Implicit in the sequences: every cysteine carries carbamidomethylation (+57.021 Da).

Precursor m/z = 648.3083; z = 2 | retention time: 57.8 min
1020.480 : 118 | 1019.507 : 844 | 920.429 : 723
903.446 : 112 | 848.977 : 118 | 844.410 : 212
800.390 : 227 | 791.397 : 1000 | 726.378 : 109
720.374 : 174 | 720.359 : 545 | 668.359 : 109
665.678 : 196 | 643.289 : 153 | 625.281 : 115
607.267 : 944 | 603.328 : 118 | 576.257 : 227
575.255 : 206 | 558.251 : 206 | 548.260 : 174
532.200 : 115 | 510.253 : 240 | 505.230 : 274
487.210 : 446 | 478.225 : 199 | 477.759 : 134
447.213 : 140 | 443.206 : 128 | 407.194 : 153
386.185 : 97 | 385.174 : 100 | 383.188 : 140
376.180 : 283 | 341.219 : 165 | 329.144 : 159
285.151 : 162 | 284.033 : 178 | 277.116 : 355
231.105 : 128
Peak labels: 407.194 = y3, 478.225 = y4, 607.267 = y5, 720.359 = y6, 791.397 = y7, 920.429 = y8, 1019.507 = y9, 510.253 = y9 2+, 277.116 = b2, 376.180 = b3, 505.230 = b4, 576.257 = b5, 487.210 = b4-H2O, 558.251 = b5-H2O, 800.390 = b7-H2O
Candidate sequences:
- EFVEALEAEMK (prob. 99%)
Calculated monoisotopic mass: 1294.6115 Da | Error: -7.3 ppm | Explained intensity: 65% | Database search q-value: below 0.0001 | Residues whose order the peaks leave open: E1-F2, E9-K11

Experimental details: Proteins were subjected to digestion with trypsin.